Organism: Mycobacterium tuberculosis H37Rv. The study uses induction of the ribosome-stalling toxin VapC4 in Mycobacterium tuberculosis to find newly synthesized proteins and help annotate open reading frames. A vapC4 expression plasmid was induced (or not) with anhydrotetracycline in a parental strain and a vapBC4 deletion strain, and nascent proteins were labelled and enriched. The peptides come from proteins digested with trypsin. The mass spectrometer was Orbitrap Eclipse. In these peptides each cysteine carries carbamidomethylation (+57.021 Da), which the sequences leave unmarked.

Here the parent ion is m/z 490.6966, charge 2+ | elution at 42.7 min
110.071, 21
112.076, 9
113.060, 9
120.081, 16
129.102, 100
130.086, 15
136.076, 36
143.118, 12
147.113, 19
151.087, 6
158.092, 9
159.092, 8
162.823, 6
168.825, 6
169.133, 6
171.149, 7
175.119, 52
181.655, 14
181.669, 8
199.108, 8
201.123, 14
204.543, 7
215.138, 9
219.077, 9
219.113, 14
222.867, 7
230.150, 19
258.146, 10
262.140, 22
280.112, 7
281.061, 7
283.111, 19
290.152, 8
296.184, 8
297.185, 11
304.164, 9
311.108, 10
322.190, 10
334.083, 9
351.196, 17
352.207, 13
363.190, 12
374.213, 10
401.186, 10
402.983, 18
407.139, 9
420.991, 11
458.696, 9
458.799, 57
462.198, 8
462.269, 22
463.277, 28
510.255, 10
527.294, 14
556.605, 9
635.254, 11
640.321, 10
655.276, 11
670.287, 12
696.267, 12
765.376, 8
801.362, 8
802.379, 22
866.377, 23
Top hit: M(+15.99)YCFTKD (0.90)
Calculated mass: 979.3779 Da
Precursor error: +0.7 ppm
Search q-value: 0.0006
From protein: Phthiotriol/phenolphthiotriol dimycocerosates methyltransferase (Rv2952, P9WIN3)
Location: 264-270
Taxon: Mycobacterium tuberculosis
Precursor neutral mass: 979.379 Da
Peaks accounted for:
* 262.140 = y2
* 363.190 = y3
* 510.255 = y4
* 670.287 = y5
* 311.108 = b2
* 407.139 = b3-CH4SO
* 283.111 = a2
* 458.696 = prec-CH4SO²⁺
* 120.081 = imm. F
* 136.076 = imm. Y